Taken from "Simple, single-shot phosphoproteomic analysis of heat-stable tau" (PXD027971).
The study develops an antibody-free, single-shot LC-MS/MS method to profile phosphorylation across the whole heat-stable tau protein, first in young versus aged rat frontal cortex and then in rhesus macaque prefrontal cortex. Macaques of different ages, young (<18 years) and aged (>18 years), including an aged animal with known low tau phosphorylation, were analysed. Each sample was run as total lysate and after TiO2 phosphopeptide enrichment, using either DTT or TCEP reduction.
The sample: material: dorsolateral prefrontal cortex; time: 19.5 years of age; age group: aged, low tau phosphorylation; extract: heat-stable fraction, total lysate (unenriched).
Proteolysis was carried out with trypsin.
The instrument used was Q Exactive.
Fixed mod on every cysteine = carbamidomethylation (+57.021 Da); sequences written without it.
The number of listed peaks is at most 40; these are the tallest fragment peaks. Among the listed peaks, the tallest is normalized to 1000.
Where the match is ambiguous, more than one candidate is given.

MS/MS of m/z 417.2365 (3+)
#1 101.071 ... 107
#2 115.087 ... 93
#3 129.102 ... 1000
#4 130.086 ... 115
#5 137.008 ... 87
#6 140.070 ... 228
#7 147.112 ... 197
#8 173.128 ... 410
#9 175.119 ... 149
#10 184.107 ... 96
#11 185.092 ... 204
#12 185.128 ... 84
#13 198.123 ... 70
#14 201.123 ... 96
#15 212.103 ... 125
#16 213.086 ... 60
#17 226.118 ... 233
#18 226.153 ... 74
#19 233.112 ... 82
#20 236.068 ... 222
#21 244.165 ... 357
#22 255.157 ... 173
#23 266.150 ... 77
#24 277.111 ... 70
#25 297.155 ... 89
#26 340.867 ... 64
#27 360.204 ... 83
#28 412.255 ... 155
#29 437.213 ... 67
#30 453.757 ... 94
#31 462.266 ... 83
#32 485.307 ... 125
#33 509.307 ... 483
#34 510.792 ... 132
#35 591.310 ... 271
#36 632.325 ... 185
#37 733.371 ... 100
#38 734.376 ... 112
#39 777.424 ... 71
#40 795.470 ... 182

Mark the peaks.
ion	m/z
y(1)+	147.112
y(2)+	244.165
y(4)+	412.255
y(5)+	509.307
y(5)++	255.157
y(8)+	795.470
y(9)++	462.266
y(10)++	510.792
y(10)+++	340.867
y(1)-H2O+	129.102
y(1)-NH3+	130.086
y(2)-H2O+	226.153
y(9)-NH3++	453.757
b(2)-H2O+	212.103
b(2)-NH3+	213.086
b(4)-H2O+	437.213
a(1)+	101.071
internal PPA	266.150
internal PQA	297.155

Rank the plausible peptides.
QTPQASKPPAPK
Probability correct: 99%
Could also be: none in contention